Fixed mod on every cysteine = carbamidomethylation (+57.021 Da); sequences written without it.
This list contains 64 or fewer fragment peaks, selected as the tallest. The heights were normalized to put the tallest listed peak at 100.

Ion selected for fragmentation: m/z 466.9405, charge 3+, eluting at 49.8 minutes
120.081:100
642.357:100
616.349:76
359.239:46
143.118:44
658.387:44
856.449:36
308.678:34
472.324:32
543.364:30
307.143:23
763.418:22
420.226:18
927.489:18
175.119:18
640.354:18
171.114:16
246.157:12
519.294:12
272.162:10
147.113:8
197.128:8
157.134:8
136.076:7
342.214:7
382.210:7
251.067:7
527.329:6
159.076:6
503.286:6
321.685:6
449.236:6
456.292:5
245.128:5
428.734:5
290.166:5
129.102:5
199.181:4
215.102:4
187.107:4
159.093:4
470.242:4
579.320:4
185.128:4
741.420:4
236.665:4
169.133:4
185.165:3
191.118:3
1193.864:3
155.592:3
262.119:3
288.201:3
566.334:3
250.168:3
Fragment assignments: 175.119 [y1 +R], 246.157 [y2 +A], 359.239 [y3 +L], 472.324 [y4 +I], 236.665 [y4++], 543.364 [y5 +A], 658.387 [y6 +D], 456.292 [b4], 527.329 [b5 +A], 642.357 [b6 +D], 321.685 [b6++], 741.420 [b7 +V], 856.449 [b8 +D], 428.734 [b8++], 927.489 [b9 +A], 342.214 [y3-NH3], 120.081 [b2-NH3++], 157.134 [internal LA-CO], 185.128 [internal LA], 187.107 [internal DV-CO], 215.102 [internal DV], 272.162 [internal SLA]
Rank 1: VRSLADVDAILAR
Confidence in the match: confident
Monoisotopic mass: 1397.7991 Da | Matched intensity: 57% | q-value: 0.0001 | Organism: Homo sapiens | Observed mass: 1397.800 Da
Likely also present: GIFPVLCK/2 at m/z 467.27, with 147.113 [y1], 171.114 [b2], 307.143 [y2], 420.226 [y3], 519.294 [y4], 616.349 [y5], 763.418 [y6]

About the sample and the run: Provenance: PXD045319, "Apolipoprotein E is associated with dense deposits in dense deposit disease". Organism(s): Homo sapiens. The sample: material: laser-microdissected glomeruli (FFPE kidney biopsy). Proteins were subjected to digestion with trypsin.